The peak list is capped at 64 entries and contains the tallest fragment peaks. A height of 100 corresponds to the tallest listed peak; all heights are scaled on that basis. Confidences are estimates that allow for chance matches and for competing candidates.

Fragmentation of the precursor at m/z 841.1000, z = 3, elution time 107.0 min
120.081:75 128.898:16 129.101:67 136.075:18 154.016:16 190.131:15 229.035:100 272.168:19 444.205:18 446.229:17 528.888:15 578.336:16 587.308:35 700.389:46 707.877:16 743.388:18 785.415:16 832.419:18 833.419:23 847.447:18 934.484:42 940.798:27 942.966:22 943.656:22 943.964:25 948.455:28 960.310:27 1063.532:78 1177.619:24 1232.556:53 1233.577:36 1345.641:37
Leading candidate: KTEPATGFIDGDLIESFLDISRP (90%)
Chemical formula: C113H177N27O38
Precursor mass error: +1.3 ppm
Share of listed intensity explained: 42%
Bond coverage: 9 of 22
Protein match: DNA damage-binding protein 1 (DDB1, Q16531)
Organism: Homo sapiens
Observed mass: 2520.278 Da
Assignments:
120.081 75 imm F
128.898 16 ?
129.101 67 ?
136.075 18 ?
154.016 16 ?
190.131 15 ?
229.035 100 ?
272.168 19 y2
444.205 18 ?
446.229 17 ?
528.888 15 ?
578.336 16 ?
587.308 35 y5
700.389 46 y6
707.877 16 ?
743.388 18 ?
785.415 16 ?
832.419 18 b8
833.419 23 ?
847.447 18 y7
934.484 42 y8
940.798 27 ?
942.966 22 ?
943.656 22 ?
943.964 25 ?
948.455 28 ?
960.310 27 ?
1063.532 78 y9
1177.619 24 ?
1232.556 53 b12
1233.577 36 ?
1345.641 37 b13

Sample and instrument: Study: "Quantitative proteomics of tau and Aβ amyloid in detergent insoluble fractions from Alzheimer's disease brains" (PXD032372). Species sampled: Homo sapiens. Sample conditions: material: frontal cortex; clinical group: Alzheimer's disease. The enzyme used for digestion was Lys-N. Instrument used: Orbitrap Eclipse. Fragmentation used: HCD.